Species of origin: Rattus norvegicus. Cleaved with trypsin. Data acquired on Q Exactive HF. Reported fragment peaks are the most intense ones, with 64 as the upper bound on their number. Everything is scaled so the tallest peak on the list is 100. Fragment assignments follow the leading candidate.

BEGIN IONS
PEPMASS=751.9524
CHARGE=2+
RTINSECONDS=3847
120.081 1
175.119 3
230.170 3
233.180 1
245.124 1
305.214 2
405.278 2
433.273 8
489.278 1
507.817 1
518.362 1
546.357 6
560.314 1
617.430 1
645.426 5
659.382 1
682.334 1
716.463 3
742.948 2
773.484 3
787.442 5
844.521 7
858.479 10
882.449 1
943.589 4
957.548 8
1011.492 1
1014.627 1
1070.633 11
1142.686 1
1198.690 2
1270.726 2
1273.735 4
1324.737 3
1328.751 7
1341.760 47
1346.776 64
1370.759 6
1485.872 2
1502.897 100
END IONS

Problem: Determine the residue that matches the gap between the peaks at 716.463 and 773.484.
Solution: It works out to 57.021, which fits glycine (G) (residue mass 57.021).

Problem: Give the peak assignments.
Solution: 175.12: y1 | 245.12: y2-NH3 | 305.21: whole tag | 405.28: a1 | 433.27: b1 | 489.28: y5 | 518.36: a2 | 546.36: b2 | 560.31: y6 | 617.43: a3 | 645.43: b3 | 659.38: y7 | 716.46: b4 | 742.95: p-H2O 2+ | 773.48: b5 | 787.44: y9 | 844.52: b6 | 858.48: y10 | 943.59: b7 | 957.55: y11 | 1014.63: b8 | 1070.63: y12 | 1142.69: b10 | 1502.90: p

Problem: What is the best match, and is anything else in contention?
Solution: [TMTpro]-QLVAGAVAGAVSR
Probability: 99%

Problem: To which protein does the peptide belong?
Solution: Mitochondrial adenyl nucleotide antiporter SLC25A23 (Slc25a23, M0R4V4), residues 187 to 199.

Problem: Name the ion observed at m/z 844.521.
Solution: The annotation at m/z 844.521 is b6, which stands for the first 6 residues (QLVAGA), charge 1+.

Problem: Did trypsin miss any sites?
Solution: No.

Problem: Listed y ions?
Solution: y1, y5, y6, y7, y9, y10, y11 and y12.